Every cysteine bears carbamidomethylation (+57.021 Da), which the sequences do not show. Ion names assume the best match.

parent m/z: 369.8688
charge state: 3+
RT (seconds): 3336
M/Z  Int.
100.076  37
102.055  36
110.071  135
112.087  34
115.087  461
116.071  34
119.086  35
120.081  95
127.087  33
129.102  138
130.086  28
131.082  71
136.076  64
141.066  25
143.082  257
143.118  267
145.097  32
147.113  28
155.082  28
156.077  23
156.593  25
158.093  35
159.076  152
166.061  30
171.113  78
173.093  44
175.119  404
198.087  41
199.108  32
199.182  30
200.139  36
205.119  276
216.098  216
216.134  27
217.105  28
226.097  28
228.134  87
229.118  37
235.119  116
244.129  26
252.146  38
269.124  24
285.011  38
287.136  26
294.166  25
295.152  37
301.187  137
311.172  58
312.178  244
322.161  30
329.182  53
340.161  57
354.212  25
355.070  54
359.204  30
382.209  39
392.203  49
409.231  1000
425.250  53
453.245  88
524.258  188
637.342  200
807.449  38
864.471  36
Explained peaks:
mz,ion
175.119,y1
312.178,y2
156.593,y2++
409.231,y3
205.119,y3++
524.258,y4
637.342,y5
807.449,y7
864.471,y8
143.082,b2
244.129,b3
158.093,y1-NH3
294.166,y2-H2O
295.152,y2-NH3
392.203,y3-NH3
340.161,b5-H2O
453.245,b6-H2O
115.087,a2
216.134,a3
131.082,int. TG-CO
141.066,int. TG-H2O
143.118,int. GI-CO
145.097,int. AT-CO
155.082,int. AT-H2O
159.076,int. TG
171.113,int. GI
173.093,int. AT
198.087,int. TGG-H2O
216.098,int. TGG
228.134,int. GGI
229.118,int. ID
235.119,int. PH
287.136,int. ATGG
329.182,int. TGGI
110.071,H immonium
112.087,R-NH3 immonium
Rank 1: AATGGIIDPHR - confident, 99%
Chemical formula: C47H78N16O15; Calculated mass: 1106.5833 Da; Bond coverage: 8 of 10; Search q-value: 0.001; Protein: Desmoplakin (DSP, P15924); Protein positions: 2053-2063; Protein's organism: Homo sapiens

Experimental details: Origin (species): Homo sapiens. Sample conditions: material: skin stratum corneum (tape strip); clinical group: normal skin. Proteins were proteolysed with trypsin. Setup: Q Exactive, HCD.